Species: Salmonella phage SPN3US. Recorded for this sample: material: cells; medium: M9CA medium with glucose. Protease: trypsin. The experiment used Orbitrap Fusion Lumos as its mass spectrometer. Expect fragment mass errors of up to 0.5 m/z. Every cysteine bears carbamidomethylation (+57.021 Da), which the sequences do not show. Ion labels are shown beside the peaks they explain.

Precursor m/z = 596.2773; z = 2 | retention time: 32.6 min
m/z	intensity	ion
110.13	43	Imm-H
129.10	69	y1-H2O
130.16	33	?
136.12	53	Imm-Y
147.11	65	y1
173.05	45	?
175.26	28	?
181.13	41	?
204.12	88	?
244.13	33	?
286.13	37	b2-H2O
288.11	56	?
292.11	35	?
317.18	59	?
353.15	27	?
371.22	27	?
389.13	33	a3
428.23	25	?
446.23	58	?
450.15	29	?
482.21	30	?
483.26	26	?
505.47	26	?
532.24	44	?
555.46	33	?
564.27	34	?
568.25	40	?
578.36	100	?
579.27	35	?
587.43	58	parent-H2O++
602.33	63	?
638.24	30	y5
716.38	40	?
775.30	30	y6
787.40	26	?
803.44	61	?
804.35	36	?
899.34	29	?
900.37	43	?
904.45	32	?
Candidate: (+42.01)-M(+15.99)NLHEYQAK - 0.90
Mods: acetylation on the N-terminus and oxidation on M1
Formula: C51H78N14O17S
Precursor error: +0.9 ppm
Residues the ladder does not order: M1-L3, E5-A8